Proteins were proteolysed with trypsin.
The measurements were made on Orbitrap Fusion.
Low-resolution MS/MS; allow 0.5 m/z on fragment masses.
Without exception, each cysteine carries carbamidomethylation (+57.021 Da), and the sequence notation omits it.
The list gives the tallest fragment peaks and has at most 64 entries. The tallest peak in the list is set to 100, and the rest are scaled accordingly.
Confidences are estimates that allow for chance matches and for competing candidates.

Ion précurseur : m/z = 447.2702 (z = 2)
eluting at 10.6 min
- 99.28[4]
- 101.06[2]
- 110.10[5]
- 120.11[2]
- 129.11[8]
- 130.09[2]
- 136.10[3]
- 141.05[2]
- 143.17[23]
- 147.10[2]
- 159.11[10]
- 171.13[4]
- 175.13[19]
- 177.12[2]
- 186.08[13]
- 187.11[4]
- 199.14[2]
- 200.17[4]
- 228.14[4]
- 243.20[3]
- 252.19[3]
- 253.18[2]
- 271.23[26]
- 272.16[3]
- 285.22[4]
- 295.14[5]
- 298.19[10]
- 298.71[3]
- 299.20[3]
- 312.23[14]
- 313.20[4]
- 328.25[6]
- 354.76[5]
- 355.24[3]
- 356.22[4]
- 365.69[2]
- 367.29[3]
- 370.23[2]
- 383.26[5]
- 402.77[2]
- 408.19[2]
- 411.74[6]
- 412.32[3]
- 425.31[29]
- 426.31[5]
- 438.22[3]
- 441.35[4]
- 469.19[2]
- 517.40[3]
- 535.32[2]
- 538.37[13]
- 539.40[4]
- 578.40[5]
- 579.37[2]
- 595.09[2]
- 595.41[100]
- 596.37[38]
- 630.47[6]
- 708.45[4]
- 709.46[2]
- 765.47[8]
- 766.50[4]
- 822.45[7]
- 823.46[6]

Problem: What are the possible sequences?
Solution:
#1 AGGIGIIHR (0.99)

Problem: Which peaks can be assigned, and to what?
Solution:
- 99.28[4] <?>
- 101.06[2] <a2>
- 110.10[5] <H immonium>
- 120.11[2] <?>
- 129.11[8] <b2>
- 130.09[2] <?>
- 136.10[3] <?>
- 141.05[2] <?>
- 143.17[23] <?>
- 147.10[2] <?>
- 159.11[10] <?>
- 171.13[4] <?>
- 175.13[19] <y1>
- 177.12[2] <?>
- 186.08[13] <b3>
- 187.11[4] <?>
- 199.14[2] <?>
- 200.17[4] <?>
- 228.14[4] <?>
- 243.20[3] <?>
- 252.19[3] <?>
- 253.18[2] <?>
- 271.23[26] <a4>
- 272.16[3] <?>
- 285.22[4] <?>
- 295.14[5] <y2-NH3>
- 298.19[10] <y5++>
- 298.71[3] <?>
- 299.20[3] <b4>
- 312.23[14] <y2>
- 313.20[4] <?>
- 328.25[6] <a5>
- 354.76[5] <y6++>
- 355.24[3] <?>
- 356.22[4] <b5>
- 365.69[2] <?>
- 367.29[3] <?>
- 370.23[2] <?>
- 383.26[5] <y7++>
- 402.77[2] <?>
- 408.19[2] <?>
- 411.74[6] <y8++>
- 412.32[3] <?>
- 425.31[29] <y3>
- 426.31[5] <y3 iso1>
- 438.22[3] <?>
- 441.35[4] <a6>
- 469.19[2] <?>
- 517.40[3] <?>
- 535.32[2] <?>
- 538.37[13] <y4>
- 539.40[4] <y4 iso1>
- 578.40[5] <y5-NH3>
- 579.37[2] <y5-NH3 iso1>
- 595.09[2] <?>
- 595.41[100] <y5>
- 596.37[38] <y5 iso1>
- 630.47[6] <?>
- 708.45[4] <y6>
- 709.46[2] <y6 iso1>
- 765.47[8] <y7>
- 766.50[4] <y7 iso1>
- 822.45[7] <y8>
- 823.46[6] <?>

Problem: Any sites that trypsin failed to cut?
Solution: Count: 0.

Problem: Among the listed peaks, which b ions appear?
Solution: b2, b3, b4 and b5.

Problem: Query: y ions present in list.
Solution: y1, y2, y3, y4, y5, y6, y7 and y8.